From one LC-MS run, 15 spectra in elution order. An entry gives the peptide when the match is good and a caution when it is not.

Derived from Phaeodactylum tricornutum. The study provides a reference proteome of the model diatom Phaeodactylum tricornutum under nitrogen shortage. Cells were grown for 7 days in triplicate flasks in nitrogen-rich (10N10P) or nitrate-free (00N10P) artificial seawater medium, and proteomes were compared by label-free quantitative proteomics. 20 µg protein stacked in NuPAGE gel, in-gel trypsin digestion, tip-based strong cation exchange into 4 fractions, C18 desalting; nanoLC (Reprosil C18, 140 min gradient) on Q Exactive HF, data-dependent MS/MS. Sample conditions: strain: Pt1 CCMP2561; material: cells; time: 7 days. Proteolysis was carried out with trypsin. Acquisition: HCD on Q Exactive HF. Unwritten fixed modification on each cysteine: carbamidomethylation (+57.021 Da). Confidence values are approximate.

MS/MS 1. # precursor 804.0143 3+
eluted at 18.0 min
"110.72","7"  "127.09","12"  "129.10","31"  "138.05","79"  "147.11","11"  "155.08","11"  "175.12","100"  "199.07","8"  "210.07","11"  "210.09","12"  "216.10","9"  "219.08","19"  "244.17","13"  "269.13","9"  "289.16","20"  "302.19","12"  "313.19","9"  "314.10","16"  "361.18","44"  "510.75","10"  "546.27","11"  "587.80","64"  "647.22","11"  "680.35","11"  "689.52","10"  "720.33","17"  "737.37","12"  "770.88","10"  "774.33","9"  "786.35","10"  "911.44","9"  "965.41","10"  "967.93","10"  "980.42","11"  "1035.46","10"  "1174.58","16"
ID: AM[Oxidation]NTNCNDNPK[Carbamyl]AGSRPFDADR, 35%; or other, 65%
Labelled peaks: 155.08 b2-64 | 175.12 y1 | 216.10 internal-AGS | 219.08 b2 | 269.13 b3-64 | 361.18 y3 | 510.75 y9^2+ | 546.27 y10^2+ | 680.35 y12^2+ | 720.33 y6 | 737.37 y13^2+ | 786.35 y14-17^2+ | 967.93 b17^2+ | 980.42 y17-17^2+

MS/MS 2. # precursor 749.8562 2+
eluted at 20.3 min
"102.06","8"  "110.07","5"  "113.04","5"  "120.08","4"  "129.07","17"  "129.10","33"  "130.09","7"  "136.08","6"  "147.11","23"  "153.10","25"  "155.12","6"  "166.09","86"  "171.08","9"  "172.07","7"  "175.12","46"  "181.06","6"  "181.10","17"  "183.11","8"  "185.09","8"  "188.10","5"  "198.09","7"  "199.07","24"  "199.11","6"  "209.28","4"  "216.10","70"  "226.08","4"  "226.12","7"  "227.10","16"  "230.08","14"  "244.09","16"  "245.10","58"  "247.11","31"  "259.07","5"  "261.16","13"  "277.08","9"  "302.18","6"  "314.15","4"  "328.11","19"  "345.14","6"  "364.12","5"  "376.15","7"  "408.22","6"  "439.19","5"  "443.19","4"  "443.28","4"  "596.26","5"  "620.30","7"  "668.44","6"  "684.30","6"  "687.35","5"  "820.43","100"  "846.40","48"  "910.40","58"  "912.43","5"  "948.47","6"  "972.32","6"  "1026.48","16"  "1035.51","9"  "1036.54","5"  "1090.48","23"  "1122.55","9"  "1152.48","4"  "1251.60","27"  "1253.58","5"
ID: VM[Oxidation]ESSQPGYQSLR at M+1, 99%
Explained intensity: 25% | Bond coverage: 6 of 12 | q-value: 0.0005 | Protein's organism: Phaeodactylum tricornutum
Labelled peaks: 102.06 Imm-E | 136.08 Imm-Y | 175.12 y1 | 183.11 b2-64 | 247.11 b2 | 364.12 internal-M[Oxidation]ES | 376.15 b3 | 820.43 y7 | 948.47 y8 | 1035.51 y9 | 1122.55 y10 | 1251.60 y11

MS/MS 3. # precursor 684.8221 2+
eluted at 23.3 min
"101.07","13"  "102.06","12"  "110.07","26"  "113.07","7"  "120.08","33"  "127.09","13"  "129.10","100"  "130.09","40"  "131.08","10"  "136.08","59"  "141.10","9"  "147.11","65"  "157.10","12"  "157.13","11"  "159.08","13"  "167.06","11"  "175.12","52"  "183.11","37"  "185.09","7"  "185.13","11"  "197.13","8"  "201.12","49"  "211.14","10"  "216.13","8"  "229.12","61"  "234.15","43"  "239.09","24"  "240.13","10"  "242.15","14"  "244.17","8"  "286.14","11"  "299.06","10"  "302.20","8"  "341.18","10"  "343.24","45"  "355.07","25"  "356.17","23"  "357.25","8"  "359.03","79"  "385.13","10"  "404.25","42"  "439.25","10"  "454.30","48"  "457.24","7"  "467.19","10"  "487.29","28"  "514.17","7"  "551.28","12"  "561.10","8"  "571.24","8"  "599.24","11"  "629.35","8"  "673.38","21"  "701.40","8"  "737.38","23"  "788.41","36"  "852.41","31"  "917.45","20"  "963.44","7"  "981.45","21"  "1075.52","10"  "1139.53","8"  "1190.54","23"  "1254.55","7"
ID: IDGTEDSVM[Oxidation]GLSK at M+1, 99%
Explained intensity: 44% | Bond coverage: 10 of 12 | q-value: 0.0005 | Protein's organism: Phaeodactylum tricornutum
Labelled peaks: 102.06 Imm-E | 129.10 y1-18 | 130.09 y1-17 | 147.11 y1 | 201.12 a2 | 216.13 y2-18 | 229.12 b2 | 234.15 y2 | 286.14 b3 | 404.25 y4 | 487.29 y5-64 | 551.28 y5 | 737.38 y7 | 852.41 y8 | 917.45 y9-64 | 963.44 y9-18 | 981.45 y9 | 1075.52 y11-64 | 1139.53 y11 | 1190.54 y12-64 | 1254.55 y12

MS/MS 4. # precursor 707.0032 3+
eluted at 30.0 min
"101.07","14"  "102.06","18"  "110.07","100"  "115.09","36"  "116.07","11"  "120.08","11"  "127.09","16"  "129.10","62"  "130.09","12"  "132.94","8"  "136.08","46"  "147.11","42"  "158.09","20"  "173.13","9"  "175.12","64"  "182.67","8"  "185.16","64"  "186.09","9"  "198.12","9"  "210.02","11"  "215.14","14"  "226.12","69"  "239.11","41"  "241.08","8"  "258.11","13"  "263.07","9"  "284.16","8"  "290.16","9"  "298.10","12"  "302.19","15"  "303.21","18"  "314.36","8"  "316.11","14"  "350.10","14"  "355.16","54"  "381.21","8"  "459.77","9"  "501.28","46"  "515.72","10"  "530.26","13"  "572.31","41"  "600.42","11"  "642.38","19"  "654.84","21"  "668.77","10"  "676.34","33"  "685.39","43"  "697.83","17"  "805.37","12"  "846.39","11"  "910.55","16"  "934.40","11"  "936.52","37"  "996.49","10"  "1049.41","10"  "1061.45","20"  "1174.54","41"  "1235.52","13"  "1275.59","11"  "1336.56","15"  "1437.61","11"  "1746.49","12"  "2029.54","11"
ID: IVPQELTTADDEEEEDRK at M+2, 90%
Explained intensity: 31% | Bond coverage: 8 of 17 | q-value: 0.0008 | Protein's organism: Phaeodactylum tricornutum
Labelled peaks: 101.07 Imm-Q | 102.06 Imm-E | 129.10 y1-18 | 130.09 y1-17 | 147.11 y1 | 185.16 a2 | 303.21 y2 | 355.16 internal-PQE | 530.26 y4-17 | 668.77 y11^2+ | 676.34 y5 | 805.37 y6 | 934.40 y7 | 936.52 b9-17 | 1235.52 y10 | 1336.56 y11 | 1437.61 y12

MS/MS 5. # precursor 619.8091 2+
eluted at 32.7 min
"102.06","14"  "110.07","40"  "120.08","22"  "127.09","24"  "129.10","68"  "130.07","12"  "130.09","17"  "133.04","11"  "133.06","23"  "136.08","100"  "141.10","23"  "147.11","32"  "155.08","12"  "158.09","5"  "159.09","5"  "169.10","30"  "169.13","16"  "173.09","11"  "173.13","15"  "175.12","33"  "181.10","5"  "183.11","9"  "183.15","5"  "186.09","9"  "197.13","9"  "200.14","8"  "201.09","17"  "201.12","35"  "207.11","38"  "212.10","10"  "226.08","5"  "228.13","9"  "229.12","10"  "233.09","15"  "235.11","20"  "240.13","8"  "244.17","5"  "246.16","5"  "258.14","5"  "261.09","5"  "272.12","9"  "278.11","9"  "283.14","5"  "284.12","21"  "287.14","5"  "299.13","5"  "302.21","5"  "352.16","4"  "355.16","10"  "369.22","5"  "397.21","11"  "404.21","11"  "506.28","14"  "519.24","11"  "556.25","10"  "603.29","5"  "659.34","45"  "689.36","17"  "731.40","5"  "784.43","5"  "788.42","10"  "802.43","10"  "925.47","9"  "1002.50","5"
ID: AYAEAIVDGAEK at M+2, 99%
Explained intensity: 35% | Bond coverage: 6 of 11 | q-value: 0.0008 | Protein's organism: Phaeodactylum tricornutum
Labelled peaks: 102.06 Imm-E | 129.10 y1-18 | 130.09 y1-17 | 136.08 Imm-Y | 147.11 y1 | 207.11 a2 | 235.11 b2 | 258.14 y2-18 | 272.12 internal-AEA | 404.21 y4 | 519.24 y5 | 731.40 y7 | 784.43 y8-18 | 802.43 y8 | 1002.50 y10

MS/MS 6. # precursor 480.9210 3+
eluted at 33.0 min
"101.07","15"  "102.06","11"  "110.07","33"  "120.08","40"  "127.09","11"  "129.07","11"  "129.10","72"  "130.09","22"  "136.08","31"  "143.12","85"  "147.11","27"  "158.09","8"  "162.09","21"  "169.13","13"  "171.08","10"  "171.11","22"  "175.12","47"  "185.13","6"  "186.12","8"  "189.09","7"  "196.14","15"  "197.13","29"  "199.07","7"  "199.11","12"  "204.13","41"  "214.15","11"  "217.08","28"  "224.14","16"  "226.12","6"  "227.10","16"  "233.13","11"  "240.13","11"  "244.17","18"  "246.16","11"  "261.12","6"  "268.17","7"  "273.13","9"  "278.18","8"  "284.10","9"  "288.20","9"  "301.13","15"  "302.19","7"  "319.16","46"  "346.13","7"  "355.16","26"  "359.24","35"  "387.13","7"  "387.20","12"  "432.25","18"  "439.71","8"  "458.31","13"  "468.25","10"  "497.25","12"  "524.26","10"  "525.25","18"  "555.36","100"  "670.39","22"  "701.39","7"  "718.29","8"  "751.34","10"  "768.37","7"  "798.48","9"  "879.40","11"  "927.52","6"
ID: QLYHPEQIIN[Deamidated]GK, 90%
Precursor error: +0.2 ppm | Explained intensity: 38% | Bond coverage: 5 of 11 | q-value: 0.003 | Protein's organism: Phaeodactylum tricornutum
Labelled peaks: 101.07 a1 | 102.06 Imm-E | 110.07 Imm-H | 129.10 y1-18 | 130.09 y1-17 | 136.08 Imm-Y | 147.11 y1 | 186.12 y2-18 | 204.13 y2 | 214.15 a2 | 224.14 b2-18 | 319.16 y3 | 355.16 internal-PEQ | 387.20 b3-18 | 432.25 y4 | 439.71 b7-18^2+ | 468.25 internal-PEQI | 524.26 b4-18 | 525.25 b4-17 | 751.34 b6-17 | 768.37 b6 | 879.40 b7-17

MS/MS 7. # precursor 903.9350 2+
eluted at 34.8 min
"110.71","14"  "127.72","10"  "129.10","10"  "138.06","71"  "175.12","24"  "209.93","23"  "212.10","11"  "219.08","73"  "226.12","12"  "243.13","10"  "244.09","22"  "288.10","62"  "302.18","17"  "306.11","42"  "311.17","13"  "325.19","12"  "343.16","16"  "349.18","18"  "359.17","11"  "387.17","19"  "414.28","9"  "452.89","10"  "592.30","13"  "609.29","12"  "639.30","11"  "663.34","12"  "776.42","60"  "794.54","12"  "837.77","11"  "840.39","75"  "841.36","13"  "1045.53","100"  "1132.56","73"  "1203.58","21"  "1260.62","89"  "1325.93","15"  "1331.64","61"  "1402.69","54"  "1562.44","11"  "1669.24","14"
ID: AM[Oxidation]SVAAGASPGDLASGVSSR, 99%
Precursor error: -1.3 ppm | Explained intensity: 62% | Bond coverage: 13 of 19 | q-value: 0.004 | Protein's organism: Phaeodactylum tricornutum
Labelled peaks: 175.12 y1 | 219.08 b2 | 288.10 b3-18 | 306.11 b3 | 349.18 y3 | 387.17 b4-18 | 592.30 y6 | 663.34 y7 | 776.42 y8 | 1045.53 y11 | 1132.56 y12 | 1203.58 y13 | 1260.62 y14 | 1331.64 y15 | 1402.69 y16

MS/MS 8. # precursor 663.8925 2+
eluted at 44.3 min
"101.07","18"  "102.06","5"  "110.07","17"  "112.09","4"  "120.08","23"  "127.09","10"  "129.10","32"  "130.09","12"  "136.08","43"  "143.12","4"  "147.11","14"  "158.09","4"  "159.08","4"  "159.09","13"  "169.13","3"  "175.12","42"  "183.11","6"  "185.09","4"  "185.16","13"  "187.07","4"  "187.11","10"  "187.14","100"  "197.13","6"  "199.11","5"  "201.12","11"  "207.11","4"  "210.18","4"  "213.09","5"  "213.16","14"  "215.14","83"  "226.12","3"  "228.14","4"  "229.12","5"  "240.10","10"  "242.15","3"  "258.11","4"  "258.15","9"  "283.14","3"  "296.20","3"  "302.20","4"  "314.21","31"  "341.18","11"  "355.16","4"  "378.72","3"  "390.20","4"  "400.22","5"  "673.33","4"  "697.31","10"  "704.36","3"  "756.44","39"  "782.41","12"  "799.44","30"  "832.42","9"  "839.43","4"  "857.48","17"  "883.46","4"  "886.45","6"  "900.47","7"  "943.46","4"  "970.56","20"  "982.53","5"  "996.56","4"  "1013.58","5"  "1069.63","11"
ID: TIVLTPEQVK[Carbamyl]R, 70%; or other, 30%
Labelled peaks: 101.07 Imm-Q | 102.06 Imm-E | 112.09 Imm-R-17 | 158.09 y1-17 | 175.12 y1 | 185.16 internal-IV-28 | 187.14 a2 | 197.13 b2-18 | 199.11 internal-TP | 213.16 internal-IV | 215.14 b2 | 228.14 internal-QV | 240.10 internal-EQ-18 | 258.11 internal-EQ | 296.20 b3-18 | 314.21 b3 | 355.16 internal-PEQ | 400.22 y6^2+ | 782.41 y6-17 | 799.44 y6 | 883.46 y7-17 | 996.56 y8-17 | 1013.58 y8

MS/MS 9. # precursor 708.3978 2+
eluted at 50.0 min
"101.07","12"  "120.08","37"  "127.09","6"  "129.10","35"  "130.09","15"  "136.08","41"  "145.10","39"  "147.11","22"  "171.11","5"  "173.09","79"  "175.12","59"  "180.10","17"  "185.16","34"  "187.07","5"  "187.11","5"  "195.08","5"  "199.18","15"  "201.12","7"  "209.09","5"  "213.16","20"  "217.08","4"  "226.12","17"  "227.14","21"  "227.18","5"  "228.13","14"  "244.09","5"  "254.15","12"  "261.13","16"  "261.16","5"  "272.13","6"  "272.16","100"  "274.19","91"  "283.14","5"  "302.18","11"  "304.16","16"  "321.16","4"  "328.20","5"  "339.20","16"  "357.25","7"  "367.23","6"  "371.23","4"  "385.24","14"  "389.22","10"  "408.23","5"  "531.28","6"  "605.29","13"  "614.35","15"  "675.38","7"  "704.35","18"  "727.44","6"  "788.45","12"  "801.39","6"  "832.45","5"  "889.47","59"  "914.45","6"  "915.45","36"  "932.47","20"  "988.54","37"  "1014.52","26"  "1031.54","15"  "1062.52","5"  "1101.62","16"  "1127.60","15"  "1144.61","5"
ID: TAVIVGK[Carbamyl]VTDDVR, 85%; or other, 15%
Precursor error: +2.2 ppm | Explained intensity: 54% | Bond coverage: 9 of 12 | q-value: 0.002 | Protein's organism: Phaeodactylum tricornutum
Labelled peaks: 145.10 a2 | 171.11 internal-AV | 173.09 b2 | 175.12 y1 | 185.16 internal-VI-28 | 201.12 internal-VT | 213.16 internal-VI | 217.08 internal-TD | 254.15 b3-18 | 272.16 b3 | 274.19 y2 | 328.20 internal-VGK[Carbamyl] | 357.25 a4 | 367.23 b4-18 | 385.24 b4 | 389.22 y3 | 605.29 y5 | 704.35 y6 | 915.45 y8-17 | 932.47 y8 | 1014.52 y9-17 | 1031.54 y9 | 1127.60 y10-17 | 1144.61 y10

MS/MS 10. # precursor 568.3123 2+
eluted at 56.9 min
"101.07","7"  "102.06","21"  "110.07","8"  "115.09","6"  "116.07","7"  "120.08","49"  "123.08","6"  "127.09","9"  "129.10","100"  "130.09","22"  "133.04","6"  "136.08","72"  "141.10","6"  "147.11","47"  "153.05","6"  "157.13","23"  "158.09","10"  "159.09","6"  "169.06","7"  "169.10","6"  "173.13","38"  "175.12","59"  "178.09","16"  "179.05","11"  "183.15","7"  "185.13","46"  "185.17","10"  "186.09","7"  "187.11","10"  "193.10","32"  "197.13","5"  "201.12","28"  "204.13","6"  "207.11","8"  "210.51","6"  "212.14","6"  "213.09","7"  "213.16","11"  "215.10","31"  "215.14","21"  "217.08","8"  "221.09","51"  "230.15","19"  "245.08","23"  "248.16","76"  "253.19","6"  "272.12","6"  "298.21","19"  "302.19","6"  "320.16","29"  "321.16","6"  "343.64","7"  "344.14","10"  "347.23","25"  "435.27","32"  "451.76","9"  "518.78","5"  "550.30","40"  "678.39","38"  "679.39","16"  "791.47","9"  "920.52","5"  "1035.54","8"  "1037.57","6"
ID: VDELKDFLR at M+1, 99%
Explained intensity: 27% | Bond coverage: 7 of 8 | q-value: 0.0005 | Protein's organism: Phaeodactylum tricornutum
Labelled peaks: 102.06 Imm-E | 120.08 Imm-F | 158.09 y1-17 | 175.12 y1 | 187.11 a2 | 215.10 b2 | 344.14 b3 | 435.27 y3 | 451.76 y7-18^2+ | 550.30 y4 | 678.39 y5 | 791.47 y6 | 920.52 y7 | 1035.54 y8

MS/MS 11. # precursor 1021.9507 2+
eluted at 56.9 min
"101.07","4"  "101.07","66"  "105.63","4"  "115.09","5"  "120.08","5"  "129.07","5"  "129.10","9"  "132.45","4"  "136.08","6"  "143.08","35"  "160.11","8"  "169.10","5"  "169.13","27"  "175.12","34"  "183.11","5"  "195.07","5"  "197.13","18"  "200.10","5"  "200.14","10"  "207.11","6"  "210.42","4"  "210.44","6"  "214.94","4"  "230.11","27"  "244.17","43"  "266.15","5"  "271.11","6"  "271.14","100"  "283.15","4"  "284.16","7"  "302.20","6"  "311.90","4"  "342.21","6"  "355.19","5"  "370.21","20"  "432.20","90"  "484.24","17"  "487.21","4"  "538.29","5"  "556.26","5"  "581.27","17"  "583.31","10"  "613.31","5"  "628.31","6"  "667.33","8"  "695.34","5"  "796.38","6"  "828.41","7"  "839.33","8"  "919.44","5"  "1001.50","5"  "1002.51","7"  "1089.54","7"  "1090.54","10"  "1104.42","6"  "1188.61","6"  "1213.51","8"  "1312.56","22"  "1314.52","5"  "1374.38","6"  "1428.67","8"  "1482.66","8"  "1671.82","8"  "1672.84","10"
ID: TQNSEGIVCTIEYDPCR at M+1, 75%; or other, 25%
Labelled peaks: 101.07 Imm-Q | 136.08 Imm-Y | 175.12 y1 | 230.11 b2 | 432.20 y3 | 839.33 y6 | 1213.51 y9 | 1312.56 y10 | 1482.66 y12

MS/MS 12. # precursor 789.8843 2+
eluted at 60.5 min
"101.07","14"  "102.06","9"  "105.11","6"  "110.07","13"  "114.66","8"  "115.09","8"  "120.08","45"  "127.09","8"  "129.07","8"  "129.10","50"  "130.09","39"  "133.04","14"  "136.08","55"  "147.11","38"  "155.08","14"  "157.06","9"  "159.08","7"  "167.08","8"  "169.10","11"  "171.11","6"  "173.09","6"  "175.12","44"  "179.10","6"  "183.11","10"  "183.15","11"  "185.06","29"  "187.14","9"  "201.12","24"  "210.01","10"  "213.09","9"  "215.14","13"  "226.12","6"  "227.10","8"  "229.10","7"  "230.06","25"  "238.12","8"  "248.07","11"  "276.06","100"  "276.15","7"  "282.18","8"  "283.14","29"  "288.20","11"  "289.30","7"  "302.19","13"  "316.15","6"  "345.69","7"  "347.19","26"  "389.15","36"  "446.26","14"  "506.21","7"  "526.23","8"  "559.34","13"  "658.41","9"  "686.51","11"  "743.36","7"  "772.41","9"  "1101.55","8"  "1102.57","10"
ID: CDLSNAEEVLVAEK at M+2, 95%
Explained intensity: 39% | Bond coverage: 8 of 13 | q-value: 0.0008 | Protein's organism: Phaeodactylum tricornutum
Labelled peaks: 102.06 Imm-E | 129.10 y1-18 | 130.09 y1-17 | 133.04 a1 | 147.11 y1 | 248.07 a2 | 276.06 b2 | 276.15 y2 | 347.19 y3 | 389.15 b3 | 446.26 y4 | 559.34 y5 | 658.41 y6

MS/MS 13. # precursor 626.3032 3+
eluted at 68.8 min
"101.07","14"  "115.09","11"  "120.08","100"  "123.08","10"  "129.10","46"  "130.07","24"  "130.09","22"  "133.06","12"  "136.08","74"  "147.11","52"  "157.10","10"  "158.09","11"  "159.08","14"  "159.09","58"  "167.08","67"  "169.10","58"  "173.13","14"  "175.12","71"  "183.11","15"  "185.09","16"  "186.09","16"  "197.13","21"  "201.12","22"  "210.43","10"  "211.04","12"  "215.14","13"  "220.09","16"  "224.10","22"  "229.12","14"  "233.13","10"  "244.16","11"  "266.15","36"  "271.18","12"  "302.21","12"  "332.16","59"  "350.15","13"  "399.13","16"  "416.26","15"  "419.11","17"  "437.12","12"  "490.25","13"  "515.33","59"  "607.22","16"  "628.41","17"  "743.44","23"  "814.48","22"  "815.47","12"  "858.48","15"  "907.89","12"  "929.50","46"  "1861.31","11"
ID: EM[Oxidation]CAVGPSVDADLVQLR at M+1, 99%
Explained intensity: 26% | Bond coverage: 9 of 16 | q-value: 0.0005 | Protein's organism: Phaeodactylum tricornutum
Labelled peaks: 101.07 Imm-Q | 158.09 y1-17 | 175.12 y1 | 271.18 y2-17 | 416.26 y3 | 419.11 b3-18 | 437.12 b3 | 515.33 y4 | 607.22 b5 | 628.41 y5 | 743.44 y6 | 814.48 y7 | 929.50 y8

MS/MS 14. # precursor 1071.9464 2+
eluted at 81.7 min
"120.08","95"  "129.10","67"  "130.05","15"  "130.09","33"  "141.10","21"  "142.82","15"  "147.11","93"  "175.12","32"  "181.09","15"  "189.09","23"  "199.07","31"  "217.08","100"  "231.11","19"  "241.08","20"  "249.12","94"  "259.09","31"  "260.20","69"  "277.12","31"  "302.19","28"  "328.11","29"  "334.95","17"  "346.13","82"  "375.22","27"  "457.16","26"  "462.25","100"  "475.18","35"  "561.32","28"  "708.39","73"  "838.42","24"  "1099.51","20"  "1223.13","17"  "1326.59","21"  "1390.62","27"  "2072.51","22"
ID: EFSEEEGSM[Oxidation]DFEFVSDIK at M+2, 99%
Explained intensity: 78% | Bond coverage: 9 of 17 | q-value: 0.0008 | Protein's organism: Phaeodactylum tricornutum
Labelled peaks: 120.08 Imm-F | 129.10 y1-18 | 130.09 y1-17 | 147.11 y1 | 189.09 internal-SE-28 | 199.07 internal-SE-18 | 217.08 internal-SE | 241.08 internal-EE-18 | 249.12 a2 | 259.09 internal-EE | 260.20 y2 | 277.12 b2 | 346.13 b3-18 | 375.22 y3 | 462.25 y4 | 475.18 b4-18 | 561.32 y5 | 708.39 y6 | 1099.51 y9 | 1390.62 y12

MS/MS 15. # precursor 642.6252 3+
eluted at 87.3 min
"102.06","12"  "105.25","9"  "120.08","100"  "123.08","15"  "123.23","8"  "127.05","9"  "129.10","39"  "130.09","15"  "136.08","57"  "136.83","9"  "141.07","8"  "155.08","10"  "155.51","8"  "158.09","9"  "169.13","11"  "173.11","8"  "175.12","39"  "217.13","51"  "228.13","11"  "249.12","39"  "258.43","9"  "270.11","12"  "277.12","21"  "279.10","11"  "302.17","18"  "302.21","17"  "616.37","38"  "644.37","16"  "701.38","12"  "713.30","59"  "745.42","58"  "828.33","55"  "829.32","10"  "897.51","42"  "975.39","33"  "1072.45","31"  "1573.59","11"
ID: YDATVFGVPFDGGCTYR at M+1, 90%
Explained intensity: 43% | Bond coverage: 6 of 16 | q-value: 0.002 | Protein's organism: Phaeodactylum tricornutum
Labelled peaks: 120.08 Imm-F | 136.08 Imm-Y | 158.09 y1-17 | 175.12 y1 | 279.10 b2 | 713.30 y6 | 828.33 y7 | 975.39 y8 | 1072.45 y9